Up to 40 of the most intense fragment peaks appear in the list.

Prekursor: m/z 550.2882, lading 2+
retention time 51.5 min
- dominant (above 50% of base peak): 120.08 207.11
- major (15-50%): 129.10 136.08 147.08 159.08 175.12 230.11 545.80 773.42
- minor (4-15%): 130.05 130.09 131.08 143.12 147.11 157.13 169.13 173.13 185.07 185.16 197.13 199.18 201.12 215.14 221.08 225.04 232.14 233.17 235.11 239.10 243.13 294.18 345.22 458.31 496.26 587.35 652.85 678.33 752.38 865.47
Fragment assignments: 147.11 [y1 +K], 294.18 [y2 +F], 752.38 [y6], 865.47 [y7 +L], 235.11 [b2 +SF], 129.10 [y1-18], 130.09 [y1-17], 207.11 [a2], 120.08 [F immonium]
Match: SFLTEDLFK 70% / something unlisted 30%
Precursor neutral mass: 1098.562 Da

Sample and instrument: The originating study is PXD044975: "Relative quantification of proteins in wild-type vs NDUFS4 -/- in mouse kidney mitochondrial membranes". Taxonomy: Mus musculus. Proteins were digested with trypsin. Instrument and fragmentation method: Q Exactive HF, HCD.